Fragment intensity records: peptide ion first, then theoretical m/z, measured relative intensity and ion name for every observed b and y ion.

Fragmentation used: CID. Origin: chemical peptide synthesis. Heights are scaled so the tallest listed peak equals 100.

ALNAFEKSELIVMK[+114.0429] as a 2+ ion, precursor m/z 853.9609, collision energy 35
{261.156, 34} y1 | {299.171, 2} b3
{370.208, 4} b4 | {387.711, 4} b7²⁺
{392.196, 100} y2 | {431.227, 1} b8²⁺
{467.257, 4} y7²⁺ | {491.265, 79} y3
{517.277, 4} b5 | {531.305, 2} y8²⁺
{552.290, 5} b10²⁺ | {595.826, 7} y9²⁺
{604.349, 20} y4 | {608.832, 7} b11²⁺
{646.320, 10} b6 | {658.366, 11} b12²⁺
{669.360, 2} y10²⁺ | {704.879, 7} y11²⁺
{717.433, 13} y5 | {723.887, 12} b13²⁺
{761.900, 11} y12²⁺ | {774.414, 14} b7
{818.442, 13} y13²⁺ | {846.475, 6} y6
{861.446, 6} b8 | {933.507, 10} y7
{990.489, 22} b9 | {1061.602, 17} y8
{1103.573, 26} b10 | {1190.645, 11} y9
{1216.657, 88} b11 | {1315.726, 99} b12
{1337.713, 9} y10 | {1408.750, 2} y11
{1446.766, 52} b13 | {1522.793, 1} y12

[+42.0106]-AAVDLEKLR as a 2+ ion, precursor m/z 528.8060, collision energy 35
{175.119, 7} y1 | {185.092, 12} b2
{284.160, 17} b3 | {288.203, 18} y2
{329.716, 8} y5²⁺ | {387.229, 24} y6²⁺
{399.187, 19} b4 | {416.298, 26} y3
{436.764, 36} y7²⁺ | {472.282, 65} y8²⁺
{512.271, 10} b5 | {545.341, 33} y4
{641.314, 4} b6 | {658.425, 36} y5
{769.409, 8} b7 | {773.452, 100} y6
{872.520, 13} y7 | {882.493, 9} b8
{943.557, 5} y8

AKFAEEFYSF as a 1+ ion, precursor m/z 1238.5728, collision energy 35
{347.208, 2} b3 | {416.182, 10} y3
{418.245, 7} b4 | {547.287, 26} b5
{563.250, 25} y4 | {676.330, 57} b6
{692.293, 13} y5 | {821.335, 17} y6
{823.398, 78} b7 | {892.372, 6} y7
{986.462, 100} b8 | {1039.441, 9} y8
{1073.494, 59} b9 | {1167.536, 4} y9

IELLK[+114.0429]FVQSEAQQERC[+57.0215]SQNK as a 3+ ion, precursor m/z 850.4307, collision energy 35
{243.134, 4} b2 | {261.156, 1} y2
{356.218, 14} b3 | {389.214, 1} y3
{396.693, 3} y6²⁺ | {461.214, 1} y7²⁺
{469.302, 14} b4 | {476.246, 3} y4
{586.837, 3} b9²⁺ | {589.273, 6} y9²⁺
{624.791, 13} y10²⁺ | {636.277, 4} y5
{651.359, 1} b10²⁺ | {686.877, 5} b11²⁺
{689.312, 8} y11²⁺ | {711.440, 22} b5
{732.828, 41} y12²⁺ | {792.378, 4} y6
{796.858, 29} y13²⁺ | {814.936, 11} b13²⁺
{858.508, 3} b6 | {879.457, 3} b14²⁺
{919.926, 70} y15²⁺ | {921.421, 9} y7
{957.577, 10} b7 | {1037.523, 3} b16²⁺
{1040.995, 100} y16²⁺ | {1049.479, 5} y8
{1081.039, 4} b17²⁺ | {1085.635, 6} b8
{1097.537, 27} y17²⁺ | {1145.068, 8} b18²⁺
{1154.079, 51} y18²⁺ | {1172.667, 1} b9
{1177.538, 3} y9 | {1202.090, 4} b19²⁺
{1218.600, 4} y19²⁺ | {1248.575, 1} y10
{1301.710, 1} b10 | {1464.650, 1} y12

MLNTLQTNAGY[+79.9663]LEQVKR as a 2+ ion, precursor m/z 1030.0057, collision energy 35
{303.214, 5} y2 | {359.175, 5} b3
{402.282, 9} y3 | {460.222, 13} b4
{530.341, 29} y4 | {536.763, 1} y8²⁺
{572.282, 2} y9²⁺ | {573.307, 11} b5
{629.303, 2} y10²⁺ | {659.383, 30} y5
{679.827, 5} y11²⁺ | {701.365, 8} b6
{743.856, 2} y12²⁺ | {772.468, 47} y6
{800.398, 23} y13²⁺ | {802.413, 9} b7
{850.922, 20} y14²⁺ | {907.943, 69} y15²⁺
{916.456, 7} b8 | {942.950, 3} b16²⁺
{964.485, 15} y16²⁺ | {987.493, 17} b9
{1015.497, 15} y7 | {1072.519, 81} y8
{1143.556, 48} y9 | {1257.599, 60} y10
{1287.544, 7} b11 | {1358.646, 100} y11
{1400.628, 7} b12 | {1486.705, 10} y12
{1529.671, 6} b13 | {1599.789, 11} y13
{1657.729, 5} b14 | {1700.837, 2} y14
{1756.798, 9} b15 | {1814.880, 1} y15
{1884.893, 5} b16

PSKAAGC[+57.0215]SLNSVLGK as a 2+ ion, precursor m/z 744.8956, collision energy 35
{313.187, 19} b3 | {317.218, 20} y3
{336.660, 1} b7²⁺ | {365.727, 16} y7²⁺
{380.176, 2} b8²⁺ | {384.224, 21} b4
{409.243, 2} y8²⁺ | {416.287, 8} y4
{455.261, 21} b5 | {489.258, 3} y9²⁺
{493.740, 2} b10²⁺ | {503.319, 22} y5
{512.283, 12} b6 | {517.769, 2} y10²⁺
{537.256, 3} b11²⁺ | {553.287, 3} y11²⁺
{586.790, 8} b12²⁺ | {588.806, 4} y12²⁺
{617.362, 18} y6 | {643.332, 13} b13²⁺
{652.853, 83} y13²⁺ | {672.313, 30} b7
{696.369, 36} y14²⁺ | {730.446, 21} y7
{759.345, 5} b8 | {817.478, 31} y8
{872.429, 18} b9 | {977.508, 27} y9
{986.472, 11} b10 | {1034.530, 100} y10
{1073.504, 8} b11 | {1105.567, 84} y11
{1172.573, 37} b12 | {1176.604, 66} y12
{1285.657, 36} b13 | {1304.699, 3} y13
{1342.678, 11} b14 | {1391.731, 3} y14

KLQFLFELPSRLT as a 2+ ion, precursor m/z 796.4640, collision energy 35
{242.186, 3} b2 | {370.245, 4} b3
{389.251, 13} y3 | {476.283, 3} y4
{517.313, 7} b4 | {538.311, 1} y9²⁺
{573.336, 100} y5 | {602.342, 6} b10²⁺
{611.845, 1} y10²⁺ | {630.397, 26} b5
{675.874, 2} y11²⁺ | {680.393, 40} b11²⁺
{686.420, 58} y6 | {732.417, 6} y12²⁺
{736.935, 35} b12²⁺ | {777.466, 20} b6
{815.462, 42} y7 | {906.508, 24} b7
{962.531, 94} y8 | {1019.592, 53} b8
{1075.615, 41} y9 | {1116.645, 2} b9
{1203.677, 2} b10 | {1222.683, 37} y10
{1350.742, 21} y11 | {1463.826, 14} y12

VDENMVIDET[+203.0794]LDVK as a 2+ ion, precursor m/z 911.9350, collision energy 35
{344.145, 3} b3 | {361.208, 21} y3
{458.188, 11} b4 | {474.292, 17} y4
{589.229, 39} b5 | {617.824, 2} y9²⁺
{688.297, 55} b6 | {740.366, 2} y11²⁺
{778.419, 13} y5 | {801.381, 100} b7
{804.887, 1} y12²⁺ | {862.401, 6} y13²⁺
{916.408, 2} b8 | {1022.489, 50} y7
{1045.451, 9} b9 | {1135.573, 67} y8
{1234.641, 38} y9 | {1349.578, 1} b10
{1365.682, 5} y10 | {1462.662, 5} b11
{1577.689, 7} b12 | {1676.757, 2} b13

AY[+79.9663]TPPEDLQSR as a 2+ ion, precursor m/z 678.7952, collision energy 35
{262.151, 3} y2 | {315.074, 20} b2
{390.210, 4} y3 | {416.122, 53} b3
{422.712, 2} y7²⁺ | {471.238, 35} y8²⁺
{503.294, 6} y4 | {513.174, 19} b4
{521.762, 15} y9²⁺ | {618.321, 6} y5
{643.277, 1} y10²⁺ | {739.270, 2} b6
{747.363, 2} y6 | {844.416, 14} y7
{854.297, 3} b7 | {941.469, 100} y8
{967.381, 3} b8 | {1042.516, 18} y9
{1095.439, 4} b9 | {1182.471, 1} b10

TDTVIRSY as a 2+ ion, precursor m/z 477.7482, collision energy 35
{182.081, 13} y1 | {217.082, 37} b2
{269.113, 20} y2 | {269.653, 2} y4²⁺
{318.130, 16} b3 | {319.187, 4} y5²⁺
{369.711, 8} y6²⁺ | {387.211, 4} b7²⁺
{417.198, 20} b4 | {425.214, 38} y3
{530.282, 12} b5 | {538.298, 100} y4
{637.367, 34} y5 | {686.383, 27} b6
{738.414, 77} y6 | {773.415, 16} b7
{853.441, 2} y7

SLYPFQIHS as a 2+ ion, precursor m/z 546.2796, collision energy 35
{201.123, 13} b2 | {243.109, 1} y2
{356.193, 2} y3 | {364.187, 41} b3
{364.690, 5} y6²⁺ | {446.222, 100} y7²⁺
{461.239, 2} b4 | {484.251, 2} y4
{493.758, 2} b8²⁺ | {502.764, 6} y8²⁺
{631.320, 2} y5 | {728.373, 99} y6
{736.366, 2} b6 | {849.451, 1} b7
{891.436, 32} y7